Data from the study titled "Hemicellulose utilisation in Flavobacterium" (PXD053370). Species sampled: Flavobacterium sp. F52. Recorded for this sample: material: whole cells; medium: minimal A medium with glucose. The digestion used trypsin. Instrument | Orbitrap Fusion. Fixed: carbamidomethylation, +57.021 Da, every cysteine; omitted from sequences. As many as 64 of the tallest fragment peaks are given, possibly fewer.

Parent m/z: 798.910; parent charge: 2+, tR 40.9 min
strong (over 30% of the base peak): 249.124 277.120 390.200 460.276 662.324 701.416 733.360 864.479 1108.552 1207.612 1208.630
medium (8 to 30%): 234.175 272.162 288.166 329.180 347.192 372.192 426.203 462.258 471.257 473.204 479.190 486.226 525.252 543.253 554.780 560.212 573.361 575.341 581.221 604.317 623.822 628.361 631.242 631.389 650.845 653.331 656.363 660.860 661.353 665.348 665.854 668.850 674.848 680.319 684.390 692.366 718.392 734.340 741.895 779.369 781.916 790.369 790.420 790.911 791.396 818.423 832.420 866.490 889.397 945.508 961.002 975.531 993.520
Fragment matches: a2 at 249.12, b2 at 277.12, y3-18 at 329.18, y3 at 347.19, b3-18 at 372.19, b3 at 390.20, y4 at 460.28, b4-18 at 471.26, y9^2 at 554.78, y5 at 573.36, y10^2 at 604.32, y11^2 at 660.86, y6-17 at 684.39, y6 at 701.42, y7 at 864.48, y8-18 at 975.53, y8 at 993.52, y9 at 1108.55, y10 at 1207.61
Best hit: EFIVDEYQILEAK [0.99]
Modified residues: none
Theoretical neutral mass: 1595.8083 Da
Matched intensity: 43%
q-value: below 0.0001